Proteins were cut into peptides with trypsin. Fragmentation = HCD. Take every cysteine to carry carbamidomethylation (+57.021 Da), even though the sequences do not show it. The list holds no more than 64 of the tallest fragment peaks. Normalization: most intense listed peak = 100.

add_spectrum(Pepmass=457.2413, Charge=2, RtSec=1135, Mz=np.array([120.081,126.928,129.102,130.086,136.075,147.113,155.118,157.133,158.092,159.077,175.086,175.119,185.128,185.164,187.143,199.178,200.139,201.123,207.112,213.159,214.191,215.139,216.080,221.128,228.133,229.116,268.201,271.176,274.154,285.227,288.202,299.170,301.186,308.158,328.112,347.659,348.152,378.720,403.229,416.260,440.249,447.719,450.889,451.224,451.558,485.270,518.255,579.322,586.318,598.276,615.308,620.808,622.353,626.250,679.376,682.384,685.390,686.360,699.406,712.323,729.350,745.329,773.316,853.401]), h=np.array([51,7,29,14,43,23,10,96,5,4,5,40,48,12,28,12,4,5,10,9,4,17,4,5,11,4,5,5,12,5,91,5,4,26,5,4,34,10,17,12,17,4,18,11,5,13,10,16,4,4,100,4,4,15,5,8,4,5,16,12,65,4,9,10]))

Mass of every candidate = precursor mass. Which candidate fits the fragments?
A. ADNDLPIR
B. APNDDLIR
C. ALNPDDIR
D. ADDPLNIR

Answer: C (ALNPDDIR). Per candidate, the matched b and y ions number 2 for A, 2 for B, 9 for C and 2 for D.

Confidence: secure
What each peak is: 157.133 a2 | 158.092 y1-NH3 | 175.119 y1 | 185.128 b2 | 200.139 int(LN-CO) | 201.123 int(DI-CO) | 228.133 int(LN) | 229.116 int(DI) | 271.176 a3 | 288.202 y2 | 299.170 b3 | 308.158 y5 2+ | 328.112 int(PDD) | 403.229 y3 | 518.255 y4 | 598.276 y5-NH3 | 615.308 y5 | 712.323 y6-NH3 | 729.350 y6
Likely also present: TLITPSPGK, 2+, precursor 457.27. Ions: 147.113 y1 | 215.139 b2 | 301.186 y3 | 485.270 y5 | 586.318 y6 | 699.406 y7